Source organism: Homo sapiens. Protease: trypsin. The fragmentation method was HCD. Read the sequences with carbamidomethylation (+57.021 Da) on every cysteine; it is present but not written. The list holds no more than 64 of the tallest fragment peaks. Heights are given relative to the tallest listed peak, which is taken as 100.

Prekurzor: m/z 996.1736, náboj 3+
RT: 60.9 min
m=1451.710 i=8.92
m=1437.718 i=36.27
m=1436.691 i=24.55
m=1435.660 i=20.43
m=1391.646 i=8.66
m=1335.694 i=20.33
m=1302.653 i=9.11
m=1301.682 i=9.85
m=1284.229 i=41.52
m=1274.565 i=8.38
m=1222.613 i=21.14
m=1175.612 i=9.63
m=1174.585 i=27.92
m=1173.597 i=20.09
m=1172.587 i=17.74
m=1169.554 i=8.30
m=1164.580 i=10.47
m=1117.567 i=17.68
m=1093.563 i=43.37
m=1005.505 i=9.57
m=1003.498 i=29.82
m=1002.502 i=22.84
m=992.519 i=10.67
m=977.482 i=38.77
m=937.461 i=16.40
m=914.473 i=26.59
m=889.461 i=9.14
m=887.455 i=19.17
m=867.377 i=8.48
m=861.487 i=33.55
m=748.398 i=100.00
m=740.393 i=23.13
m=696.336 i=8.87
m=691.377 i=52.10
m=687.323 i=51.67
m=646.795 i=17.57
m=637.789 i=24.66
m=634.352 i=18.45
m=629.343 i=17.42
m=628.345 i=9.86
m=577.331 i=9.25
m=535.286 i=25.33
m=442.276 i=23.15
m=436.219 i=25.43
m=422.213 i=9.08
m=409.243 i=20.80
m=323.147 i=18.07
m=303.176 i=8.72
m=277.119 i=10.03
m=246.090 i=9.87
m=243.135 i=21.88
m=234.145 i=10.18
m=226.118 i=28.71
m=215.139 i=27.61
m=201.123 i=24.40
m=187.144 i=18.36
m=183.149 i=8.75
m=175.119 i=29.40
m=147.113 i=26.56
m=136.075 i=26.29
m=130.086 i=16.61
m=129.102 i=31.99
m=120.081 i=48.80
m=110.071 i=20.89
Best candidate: DMNSKPEFLETVFLLETMLGGPQYVK (good)
Formula: C136H212N30O41S2; Precursor mass error: +4.1 ppm; Backbone bonds with an ion: 12 of 25; Protein: FAST kinase domain-containing protein 5, mitochondrial (FASTKD5, Q7L8L6); Position in protein: 552-577; Protein's organism: Homo sapiens; Measured neutral mass: 2985.499 Da; Order not shown by the fragments: D1-T11, F13-L14, P22-Q23, Y24-V25
Ion assignments:
m=1451.710 i=8.92 (?)
m=1437.718 i=36.27 (?)
m=1436.691 i=24.55 (?)
m=1435.660 i=20.43 (?)
m=1391.646 i=8.66 (b12)
m=1335.694 i=20.33 (y12)
m=1302.653 i=9.11 (?)
m=1301.682 i=9.85 (?)
m=1284.229 i=41.52 (?)
m=1274.565 i=8.38 (b11-H2O)
m=1222.613 i=21.14 (y11)
m=1175.612 i=9.63 (?)
m=1174.585 i=27.92 (?)
m=1173.597 i=20.09 (?)
m=1172.587 i=17.74 (?)
m=1169.554 i=8.30 (?)
m=1164.580 i=10.47 (?)
m=1117.567 i=17.68 (?)
m=1093.563 i=43.37 (y10)
m=1005.505 i=9.57 (?)
m=1003.498 i=29.82 (?)
m=1002.502 i=22.84 (?)
m=992.519 i=10.67 (y9)
m=977.482 i=38.77 (?)
m=937.461 i=16.40 (?)
m=914.473 i=26.59 (?)
m=889.461 i=9.14 (?)
m=887.455 i=19.17 (?)
m=867.377 i=8.48 (?)
m=861.487 i=33.55 (y8)
m=748.398 i=100.00 (y7)
m=740.393 i=23.13 (?)
m=696.336 i=8.87 (b12 2+)
m=691.377 i=52.10 (y6)
m=687.323 i=51.67 (b12-H2O 2+)
m=646.795 i=17.57 (b11 2+)
m=637.789 i=24.66 (b11-H2O 2+)
m=634.352 i=18.45 (y5)
m=629.343 i=17.42 (?)
m=628.345 i=9.86 (?)
m=577.331 i=9.25 (?)
m=535.286 i=25.33 (?)
m=442.276 i=23.15 (?)
m=436.219 i=25.43 (?)
m=422.213 i=9.08 (?)
m=409.243 i=20.80 (y3)
m=323.147 i=18.07 (?)
m=303.176 i=8.72 (?)
m=277.119 i=10.03 (?)
m=246.090 i=9.87 (?)
m=243.135 i=21.88 (?)
m=234.145 i=10.18 (?)
m=226.118 i=28.71 (?)
m=215.139 i=27.61 (?)
m=201.123 i=24.40 (?)
m=187.144 i=18.36 (?)
m=183.149 i=8.75 (?)
m=175.119 i=29.40 (?)
m=147.113 i=26.56 (y1)
m=136.075 i=26.29 (imm Y)
m=130.086 i=16.61 (y1-NH3)
m=129.102 i=31.99 (y1-H2O)
m=120.081 i=48.80 (imm F)
m=110.071 i=20.89 (?)